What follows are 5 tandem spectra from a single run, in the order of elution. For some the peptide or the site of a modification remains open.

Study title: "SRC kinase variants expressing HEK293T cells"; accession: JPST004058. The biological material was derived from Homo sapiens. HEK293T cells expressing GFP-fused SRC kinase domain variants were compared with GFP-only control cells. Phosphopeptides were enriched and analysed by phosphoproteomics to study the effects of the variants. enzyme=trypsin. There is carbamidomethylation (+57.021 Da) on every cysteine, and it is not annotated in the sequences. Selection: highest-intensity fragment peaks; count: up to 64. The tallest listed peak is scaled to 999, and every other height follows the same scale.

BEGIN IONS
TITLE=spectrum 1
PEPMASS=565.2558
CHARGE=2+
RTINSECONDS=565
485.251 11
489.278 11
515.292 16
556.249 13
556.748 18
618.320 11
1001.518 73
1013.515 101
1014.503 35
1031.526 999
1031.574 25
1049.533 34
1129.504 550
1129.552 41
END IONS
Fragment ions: [(489.278, "y4"), (618.320, "y5 +E"), (556.249, "prec-H2O++"), (556.748, "prec-NH3++"), (1129.504, "prec")]
Top hit: TSS(+79.97)RESLNR
How sure: 30%
Other candidates: T(+79.97)SSRESLNR (30%); TS(+79.97)SRESLNR (30%)

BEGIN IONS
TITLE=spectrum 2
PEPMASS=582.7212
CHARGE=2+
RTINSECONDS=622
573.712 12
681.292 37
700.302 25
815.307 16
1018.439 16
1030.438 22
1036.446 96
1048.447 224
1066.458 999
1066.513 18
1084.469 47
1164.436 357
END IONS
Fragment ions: [(815.307, "y6"), (573.712, "prec-H2O++"), (1164.436, "prec")]
Top hit: (+42.01)-SGYSS(+79.97)DRDR
How sure: 30%
Other candidates: (+42.01)-SGYS(+79.97)SDRDR (20%); (+42.01)-SGY(+79.97)SSDRDR (5%)

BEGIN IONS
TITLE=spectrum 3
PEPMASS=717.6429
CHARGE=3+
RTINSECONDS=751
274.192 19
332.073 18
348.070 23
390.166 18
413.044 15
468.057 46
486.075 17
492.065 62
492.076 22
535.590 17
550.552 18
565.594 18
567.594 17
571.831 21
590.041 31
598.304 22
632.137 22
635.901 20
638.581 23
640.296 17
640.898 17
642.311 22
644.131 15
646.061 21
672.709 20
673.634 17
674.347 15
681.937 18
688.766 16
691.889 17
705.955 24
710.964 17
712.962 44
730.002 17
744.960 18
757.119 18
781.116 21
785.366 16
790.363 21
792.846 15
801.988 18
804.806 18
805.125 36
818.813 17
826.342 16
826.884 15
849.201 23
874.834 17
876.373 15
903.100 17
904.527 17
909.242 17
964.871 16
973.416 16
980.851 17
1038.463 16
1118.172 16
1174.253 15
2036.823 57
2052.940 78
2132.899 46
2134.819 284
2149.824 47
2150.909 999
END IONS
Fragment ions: [(674.347, "y6"), (785.366, "y14++"), (688.766, "b12++"), (826.884, "y15-H3PO4++"), (2150.909, "prec")]
Top hit: GQSQT(+79.97)SPDHRSDTSSPEVR
How sure: 80%
Other candidates: GQSQTS(+79.97)PDHRSDTSSPEVR (5%)

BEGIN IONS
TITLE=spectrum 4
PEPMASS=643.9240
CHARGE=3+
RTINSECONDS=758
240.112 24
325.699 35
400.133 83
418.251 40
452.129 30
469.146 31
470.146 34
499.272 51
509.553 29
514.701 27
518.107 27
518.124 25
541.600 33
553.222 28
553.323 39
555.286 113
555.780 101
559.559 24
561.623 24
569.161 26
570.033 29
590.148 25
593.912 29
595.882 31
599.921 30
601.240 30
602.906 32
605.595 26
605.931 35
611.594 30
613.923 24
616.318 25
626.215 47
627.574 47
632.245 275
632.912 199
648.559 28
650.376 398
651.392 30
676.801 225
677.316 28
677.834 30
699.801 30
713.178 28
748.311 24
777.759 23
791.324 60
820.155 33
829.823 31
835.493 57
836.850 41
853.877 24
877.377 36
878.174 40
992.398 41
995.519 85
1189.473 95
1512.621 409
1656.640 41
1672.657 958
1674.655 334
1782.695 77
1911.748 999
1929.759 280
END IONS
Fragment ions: [(553.323, "y5"), (650.376, "y6 +P"), (835.493, "y8 +GK"), (418.251, "y8++"), (995.519, "y9 +C"), (555.286, "y10++ +N"), (676.801, "y11++ +Y(+79.97)"), (1512.621, "y12 +C"), (1672.657, "y13 +C"), (748.311, "y12-NH3++"), (400.133, "b3-H2O"), (777.759, "b12-NH3++"), (1929.759, "prec")]
Top hit: EQCCY(+79.97)NCGKPGHLAR
How sure: 99%
Residues the ladder does not order: E1-Q2, G8-K9, G11-R15

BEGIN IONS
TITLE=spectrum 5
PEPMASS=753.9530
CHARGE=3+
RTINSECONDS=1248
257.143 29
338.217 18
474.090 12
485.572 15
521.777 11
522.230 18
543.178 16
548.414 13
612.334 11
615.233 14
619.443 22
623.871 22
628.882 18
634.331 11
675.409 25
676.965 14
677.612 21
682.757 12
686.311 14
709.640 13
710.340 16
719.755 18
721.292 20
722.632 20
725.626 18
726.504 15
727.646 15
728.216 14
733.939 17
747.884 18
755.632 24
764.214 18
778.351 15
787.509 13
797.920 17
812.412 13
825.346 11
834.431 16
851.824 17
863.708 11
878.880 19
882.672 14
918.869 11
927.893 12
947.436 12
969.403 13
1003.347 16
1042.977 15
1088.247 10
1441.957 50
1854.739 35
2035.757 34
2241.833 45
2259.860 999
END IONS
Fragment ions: none
Top hit: no peptide assigned